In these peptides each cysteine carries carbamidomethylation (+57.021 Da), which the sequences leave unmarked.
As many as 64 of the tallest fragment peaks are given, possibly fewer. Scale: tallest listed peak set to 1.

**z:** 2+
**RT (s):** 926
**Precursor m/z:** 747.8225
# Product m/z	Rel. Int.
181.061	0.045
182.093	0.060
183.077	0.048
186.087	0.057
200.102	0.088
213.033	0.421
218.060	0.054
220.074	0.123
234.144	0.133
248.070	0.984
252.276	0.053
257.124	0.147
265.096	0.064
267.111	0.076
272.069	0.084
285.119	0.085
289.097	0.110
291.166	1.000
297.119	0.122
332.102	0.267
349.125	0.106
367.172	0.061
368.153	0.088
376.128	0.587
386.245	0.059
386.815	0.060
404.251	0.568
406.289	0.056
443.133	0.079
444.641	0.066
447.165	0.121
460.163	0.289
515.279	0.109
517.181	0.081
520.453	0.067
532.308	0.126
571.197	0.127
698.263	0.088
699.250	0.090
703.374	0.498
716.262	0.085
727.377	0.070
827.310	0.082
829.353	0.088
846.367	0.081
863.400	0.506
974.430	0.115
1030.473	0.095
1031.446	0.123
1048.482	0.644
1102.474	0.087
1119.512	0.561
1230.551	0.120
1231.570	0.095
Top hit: SCQAGQCGNQIGSK, near certain
Mods: only the fixed ones
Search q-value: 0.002
Peptide ends: one end was not made by the enzyme
Order not fixed by the main ion series: S1-C2, G5-Q6, G8-N9, S13-K14
Identified fragments: 234.144: y(2) +SK, 291.166: y(3) +G, 404.251: y(4) +I, 532.308: y(5) +Q, 703.374: y(7) +GN, 863.400: y(8) +C, 1048.482: y(10) +GQ, 1119.512: y(11) +A, 248.070: b(2) +SC, 376.128: b(3) +Q, 447.165: b(4) +A, 515.279: y(5)-NH3, 974.430: y(9)-NH3, 1030.473: y(10)-H2O, 1230.551: y(12)-NH3, 220.074: a(2), 186.087: internal GQ, 200.102: internal QA, 218.060: internal CG, 257.124: internal QAG, 289.097: internal CQ, 332.102: internal CGN, 460.163: internal QCGN

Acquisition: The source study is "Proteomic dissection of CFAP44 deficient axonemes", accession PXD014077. The sample material stems from Leishmania mexicana MHOM/GT/2001/U1103. The sample: strain: MHOM/GT/2001/U1103 Cas9 T7; material: flagellar skeletons (axonemes) of promastigotes; genotype: parental (Cas9 T7); extract: detergent- and salt-insoluble flagellar skeleton fraction. Digest: trypsin. The instrument in this experiment was Q Exactive; ions were fragmented by HCD.